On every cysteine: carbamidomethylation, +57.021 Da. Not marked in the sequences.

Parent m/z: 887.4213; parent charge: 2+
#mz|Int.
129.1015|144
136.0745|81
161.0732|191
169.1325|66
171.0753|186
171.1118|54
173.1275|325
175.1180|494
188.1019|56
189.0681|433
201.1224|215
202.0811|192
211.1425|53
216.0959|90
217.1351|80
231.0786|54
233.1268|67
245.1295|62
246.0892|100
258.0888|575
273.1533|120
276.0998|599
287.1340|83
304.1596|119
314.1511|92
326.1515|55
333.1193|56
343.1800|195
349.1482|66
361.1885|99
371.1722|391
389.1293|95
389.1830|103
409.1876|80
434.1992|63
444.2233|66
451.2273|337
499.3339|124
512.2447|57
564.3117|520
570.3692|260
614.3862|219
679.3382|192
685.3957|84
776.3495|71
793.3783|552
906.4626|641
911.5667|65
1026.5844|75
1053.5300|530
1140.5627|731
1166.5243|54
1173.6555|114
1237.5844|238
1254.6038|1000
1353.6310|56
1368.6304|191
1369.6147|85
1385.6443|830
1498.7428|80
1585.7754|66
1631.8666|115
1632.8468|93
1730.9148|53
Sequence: GMSIMNSFINDIFER
Posterior probability: 99%
Chemical formula: C77H120N20O24S2
Calculated monoisotopic mass: 1772.8226 Da
Bond coverage: 13 of 14
Source protein: Histone H2B (PTTT1_LOCUS53514, A0A8J9X8R4)
Protein positions: 50-64
Order not shown by the fragments: G1-M2
Explained peaks: a2 at 161.0732; int(SI-CO) at 173.1275; y1 at 175.1180; b2 at 189.0681; int(SI) at 201.1224; int(IM-CO) at 217.1351; int(IM) at 245.1295; int(MN) at 246.0892; b3-H2O at 258.0888; b3 at 276.0998; y2-NH3 at 287.1340; y2 at 304.1596; int(MNS) at 333.1193; int(NSF) at 349.1482; a4 at 361.1885; b4-H2O at 371.1722; b4 at 389.1830; y3-NH3 at 434.1992; y3 at 451.2273; y4 at 564.3117; y5 at 679.3382; y6-NH3 at 776.3495; y6 at 793.3783; y7 at 906.4626; y8 at 1053.5300; y9 at 1140.5627; y10-NH3 at 1237.5844; y10 at 1254.6038; y11 at 1385.6443
Looks chimeric with: SGGVGATISAQVSEELFDLLDAPVKR, 3+, precursor 887.14. Ions: b3 at 202.0811; y4 at 499.3339; y5 at 570.3692; y6 at 685.3957; y8 at 911.5667; y9 at 1026.5844; y10 at 1173.6555; y15 at 1730.9148

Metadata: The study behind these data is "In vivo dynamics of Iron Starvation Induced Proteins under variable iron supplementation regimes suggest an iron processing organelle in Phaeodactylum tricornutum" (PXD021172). The sample was obtained from Phaeodactylum tricornutum. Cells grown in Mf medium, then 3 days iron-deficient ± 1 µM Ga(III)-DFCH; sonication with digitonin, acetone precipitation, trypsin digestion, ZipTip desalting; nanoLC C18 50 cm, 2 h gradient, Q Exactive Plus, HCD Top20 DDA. Sample conditions: material: cells. Protease for the digest: trypsin. The data come from Q Exactive Plus.